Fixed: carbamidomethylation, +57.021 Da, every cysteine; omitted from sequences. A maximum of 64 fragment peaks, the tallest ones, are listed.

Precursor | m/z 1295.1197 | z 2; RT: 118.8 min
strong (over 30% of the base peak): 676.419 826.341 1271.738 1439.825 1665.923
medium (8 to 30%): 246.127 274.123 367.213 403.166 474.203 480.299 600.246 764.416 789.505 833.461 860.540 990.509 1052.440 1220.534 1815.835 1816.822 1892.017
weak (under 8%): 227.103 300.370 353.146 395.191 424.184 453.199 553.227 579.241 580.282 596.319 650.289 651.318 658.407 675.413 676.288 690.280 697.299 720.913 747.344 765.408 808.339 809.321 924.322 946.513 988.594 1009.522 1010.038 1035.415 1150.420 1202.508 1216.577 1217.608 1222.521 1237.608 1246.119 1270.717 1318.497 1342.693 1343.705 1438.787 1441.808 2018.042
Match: CLEAGS(+79.97)PEPEPAPWQALPVLSEK(+4.03)
Estimated confidence: secure
Modifications: phosphorylation on S6 and a SILAC label on K23; Chemical formula: C112H170[2H]4N27O39PS; Monoisotopic mass: 2588.2172 Da; Error: +3.0 ppm; Intensity explained: 75%; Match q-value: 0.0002; Species: Homo sapiens; Measured neutral mass: 2588.225 Da; Stretches of unproven order: C1-L2, G5-S6, P7-E8, P9-E10, P11-A12, P13-W14, P18-V19, S21-K23
Peak assignments:
  676.419 y6
  1665.923 y15
  1439.825 y13
  1271.738 y11
  826.341 b8-H3PO4
  600.246 b6-H3PO4
  367.213 y3
  403.166 b3
  860.540 y8
  789.505 y7
  1892.017 y17
  480.299 y4
  1052.440 b10-H3PO4
  1220.534 b12-H3PO4
  833.461 y15 2+
  274.123 b2
  246.127 a2
  474.203 b4
  1815.835 b17-H3PO4
  227.103 int(PE)
  988.594 y9
  946.513 y17 2+
  596.319 int(PWQAL)
  1318.497 b12
  453.199 int(PEPE)
  924.322 b8
  658.407 y6-H2O
  697.299 b7-H3PO4
  2018.042 y19-H3PO4
  1150.420 b10

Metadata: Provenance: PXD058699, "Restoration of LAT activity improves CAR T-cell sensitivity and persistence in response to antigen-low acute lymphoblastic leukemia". Material from Homo sapiens was analysed. The study asks why CD22BBz CAR T-cells respond poorly to antigen-low leukemia, using SILAC phosphoproteomics. CD22BBz CAR Jurkat cells were co-incubated for 15 minutes with NALM6 cells expressing wild-type or low CD22. Heavy and light CAR-Jurkat cells were mixed per replicate, with label-flip in two of four replicates. Sample details: strain: Jurkat (CD22BBz CAR clone) co-incubated with NALM6; material: cells; time: 15 min co-incubation; extract: phosphopeptides (TiO2 and Fe-NTA enrichment); fraction: high pH fraction 11. The digestion used trypsin. Instrument used: Q Exactive HF-X. Fragmentation used: HCD.